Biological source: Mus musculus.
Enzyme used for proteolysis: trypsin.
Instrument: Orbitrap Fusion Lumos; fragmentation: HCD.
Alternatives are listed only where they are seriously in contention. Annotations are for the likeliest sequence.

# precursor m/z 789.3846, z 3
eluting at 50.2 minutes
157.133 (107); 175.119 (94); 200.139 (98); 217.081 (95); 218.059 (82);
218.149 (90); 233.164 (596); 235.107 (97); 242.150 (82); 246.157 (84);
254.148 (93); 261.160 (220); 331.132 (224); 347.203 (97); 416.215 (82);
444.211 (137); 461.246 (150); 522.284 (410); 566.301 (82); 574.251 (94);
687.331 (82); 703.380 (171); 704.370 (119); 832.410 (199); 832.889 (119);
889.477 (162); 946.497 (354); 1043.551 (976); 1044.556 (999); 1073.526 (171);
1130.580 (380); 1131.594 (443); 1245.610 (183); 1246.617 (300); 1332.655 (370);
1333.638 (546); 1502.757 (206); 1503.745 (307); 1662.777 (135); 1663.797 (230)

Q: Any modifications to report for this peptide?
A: Yes, it has carbamidomethylation on C7 and a diglycine remnant of ubiquitin on K17.

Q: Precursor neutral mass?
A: Neutral mass = 3 × (m/z − 1.00728) = 2365.132 Da.

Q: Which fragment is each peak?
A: 175.119 y1 | 246.157 y2 | 347.203 y3 | 461.246 y4 | 703.380 y5 | 889.477 y7 | 946.497 y8 | 1043.551 y9 | 522.284 y9++ | 1130.580 y10 | 1245.610 y11 | 1332.655 y12 | 1502.757 y14 | 1662.777 y15 | 261.160 b2 | 704.370 b6 | 574.251 b5-NH3 | 687.331 b6-NH3 | 233.164 a2 | 217.081 int(SE) | 218.059 int(C(+57.02)G) | 235.107 int(FS) | 254.148 int(PGV) | 444.211 int(SENI) | 1044.556 y9 13C

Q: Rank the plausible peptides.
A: IFSENIC(+57.02)GLSDSPGVSK(+114.04)NTAR - 99%